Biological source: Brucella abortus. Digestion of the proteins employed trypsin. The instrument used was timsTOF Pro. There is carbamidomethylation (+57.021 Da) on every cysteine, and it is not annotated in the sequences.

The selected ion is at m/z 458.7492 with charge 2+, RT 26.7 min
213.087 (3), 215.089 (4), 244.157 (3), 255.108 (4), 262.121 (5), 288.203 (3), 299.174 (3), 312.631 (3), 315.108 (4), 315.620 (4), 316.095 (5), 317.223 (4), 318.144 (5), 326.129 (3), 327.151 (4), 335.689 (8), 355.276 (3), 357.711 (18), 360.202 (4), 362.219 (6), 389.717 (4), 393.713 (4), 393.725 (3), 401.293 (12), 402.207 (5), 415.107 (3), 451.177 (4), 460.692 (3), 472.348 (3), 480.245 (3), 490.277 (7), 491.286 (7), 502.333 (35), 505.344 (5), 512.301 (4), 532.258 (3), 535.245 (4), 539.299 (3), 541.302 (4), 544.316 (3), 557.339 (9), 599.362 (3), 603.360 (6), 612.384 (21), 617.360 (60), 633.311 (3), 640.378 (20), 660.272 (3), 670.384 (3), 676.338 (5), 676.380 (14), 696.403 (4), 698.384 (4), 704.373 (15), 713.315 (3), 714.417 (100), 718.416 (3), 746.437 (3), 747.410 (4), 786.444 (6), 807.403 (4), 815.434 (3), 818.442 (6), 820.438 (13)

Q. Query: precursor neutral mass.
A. In daltons, 915.484, from (m/z − 1.00728) × 2.

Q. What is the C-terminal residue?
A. R, arginine.

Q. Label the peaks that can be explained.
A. 288.203 y2 +LR; 502.333 y4 +TI; 617.360 y5 +D; 714.417 y6 +P; 357.711 y6++; 696.403 y6-H2O; 213.087 int. PD

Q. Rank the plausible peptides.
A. MAPDTILR, probability 0.99